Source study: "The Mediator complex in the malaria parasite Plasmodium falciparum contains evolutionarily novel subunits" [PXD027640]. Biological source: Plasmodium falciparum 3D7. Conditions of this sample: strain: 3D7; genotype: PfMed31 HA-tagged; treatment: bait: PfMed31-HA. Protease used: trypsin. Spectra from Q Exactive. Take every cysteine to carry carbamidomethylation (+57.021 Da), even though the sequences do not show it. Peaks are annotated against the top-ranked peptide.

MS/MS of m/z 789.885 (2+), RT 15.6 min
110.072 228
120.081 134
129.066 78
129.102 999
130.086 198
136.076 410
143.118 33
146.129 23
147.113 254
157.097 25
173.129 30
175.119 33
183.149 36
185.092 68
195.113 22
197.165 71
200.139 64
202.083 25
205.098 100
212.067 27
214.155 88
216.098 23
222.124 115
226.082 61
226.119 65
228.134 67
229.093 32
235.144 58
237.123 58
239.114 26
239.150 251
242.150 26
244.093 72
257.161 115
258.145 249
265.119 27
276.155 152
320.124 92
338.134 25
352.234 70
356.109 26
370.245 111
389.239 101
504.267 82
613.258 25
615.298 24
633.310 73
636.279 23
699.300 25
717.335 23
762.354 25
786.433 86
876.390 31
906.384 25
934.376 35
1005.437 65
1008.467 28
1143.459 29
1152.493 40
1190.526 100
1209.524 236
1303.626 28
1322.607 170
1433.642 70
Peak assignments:
- 147.113: y1
- 276.155: y2
- 389.239: y3
- 504.267: y4
- 633.310: y5
- 762.354: y6
- 876.390: y7
- 1005.437: y8
- 1152.493: y9
- 1209.524: y10
- 1322.607: y11
- 257.161: b2
- 370.245: b3
- 1190.526: b10
- 1303.626: b11
- 129.102: y1-H2O
- 130.086: y1-NH3
- 258.145: y2-H2O
- 615.298: y5-H2O
- 1433.642: y12-NH3
- 717.335: y12-NH3++
- 239.150: b2-H2O
- 352.234: b3-H2O
- 205.098: int. GF
- 214.155: int. QI-CO
- 216.098: int. EN-CO
- 226.082: int. EN-H2O
- 242.150: int. QI
- 244.093: int. EN
- 120.081: F immonium
Proposed peptides:
- KQIGFENEEDIEK, 0.99
Mods: none | Molecular formula: C68H107N17O26 | Share of listed intensity explained: 66% | Bonds covered: 11 of 12 | Organism: Plasmodium falciparum